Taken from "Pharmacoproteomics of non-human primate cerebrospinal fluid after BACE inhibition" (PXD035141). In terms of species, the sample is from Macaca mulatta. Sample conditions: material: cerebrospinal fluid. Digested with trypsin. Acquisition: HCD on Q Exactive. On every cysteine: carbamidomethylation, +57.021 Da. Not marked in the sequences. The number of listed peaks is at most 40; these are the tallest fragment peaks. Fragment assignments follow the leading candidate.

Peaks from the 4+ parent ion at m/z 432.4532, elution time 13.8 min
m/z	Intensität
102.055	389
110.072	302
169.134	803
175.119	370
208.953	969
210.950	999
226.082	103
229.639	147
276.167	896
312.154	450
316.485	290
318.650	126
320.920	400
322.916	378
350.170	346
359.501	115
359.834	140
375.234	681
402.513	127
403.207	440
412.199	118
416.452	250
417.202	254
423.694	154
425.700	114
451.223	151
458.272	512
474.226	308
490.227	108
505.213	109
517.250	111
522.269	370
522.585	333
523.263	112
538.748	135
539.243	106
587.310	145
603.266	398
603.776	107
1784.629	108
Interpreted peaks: 175.119: y1 | 276.167: y2 | 375.234: y3 | 522.269: y4 | 312.154: b3 | 417.202: b7²⁺ | 474.226: b8²⁺ | 316.485: b8³⁺ | 538.748: b9²⁺ | 359.501: b9³⁺ | 603.266: b10²⁺ | 402.513: b10³⁺ | 458.272: y4-CH4SO | 587.310: y5-CH4SO | 169.134: a2 | 416.452: parent-CH4SO⁴⁺ | 102.055: Imm-E | 110.072: Imm-H | 359.834: b9³⁺ M+1
Likeliest peptide: PVDNRNHNEEM(ox)VTR
Conf.: 0.99
Mods: oxidation on M11
Calculated mass: 1725.7853 Da
Precursor mass error: -0.9 ppm
Explained intensity: 56%
Bonds covered: 8 of 13
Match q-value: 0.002
Precursor neutral mass: 1725.784 Da